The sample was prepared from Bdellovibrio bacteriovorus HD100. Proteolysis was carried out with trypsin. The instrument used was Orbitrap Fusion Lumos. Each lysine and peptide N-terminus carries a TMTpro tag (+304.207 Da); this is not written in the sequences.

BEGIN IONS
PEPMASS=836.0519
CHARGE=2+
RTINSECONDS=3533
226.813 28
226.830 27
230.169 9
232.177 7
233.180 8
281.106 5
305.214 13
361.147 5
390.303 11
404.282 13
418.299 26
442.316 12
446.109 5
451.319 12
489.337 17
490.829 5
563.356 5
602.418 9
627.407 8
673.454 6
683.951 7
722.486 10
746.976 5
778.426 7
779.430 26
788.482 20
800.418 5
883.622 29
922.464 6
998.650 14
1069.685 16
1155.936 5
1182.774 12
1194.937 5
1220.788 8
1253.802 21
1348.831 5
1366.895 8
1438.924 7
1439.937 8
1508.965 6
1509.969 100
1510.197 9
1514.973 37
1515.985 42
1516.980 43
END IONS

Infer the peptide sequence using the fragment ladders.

The precursor ion (m/z 836.0519, charge 2+) has a neutral mass of 1670.089 Da.

With water plus a proton (19.018) as the starting point, the y ladder from the C-terminus reads:
y1 451.319: +432.301 = K(+304.21)
y2 883.622: +432.303 = K(+304.21)
y3 998.650: +115.028 = D
y4 1069.685: +71.035 = A
y5 1182.774: +113.089 = L/I
y6 1253.802: +71.028 = A
Remaining mass between the last y ion and MH+: 417.29 = L/I with the terminal +304.21

b ions in order from the N-terminus, measured from a proton (1.007):
b1 418.299: +417.292 = L/I with the terminal +304.21
b2 489.337: +71.038 = A
b3 602.418: +113.081 = L/I
b4 673.454: +71.036 = A
b5 788.482: +115.028 = D
b6 1220.788: +432.306 = K(+304.21)
Subtracting water and the last b ion from MH+: 432.30 = K(+304.21)

The match is the peptide LALADKK. Its calculated mass is 1670.091 Da. The steps do not tell L from I, so the letters chosen there are not shown by the ladders.

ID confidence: 0.99
Matched peaks:
305.214	whole tag
390.303	a1
418.299	b1
451.319	y1
489.337	b2
602.418	b3
627.407	y6(2+)
673.454	b4
788.482	b5
883.622	y2
998.650	y3
1069.685	y4
1182.774	y5
1220.788	b6
1253.802	y6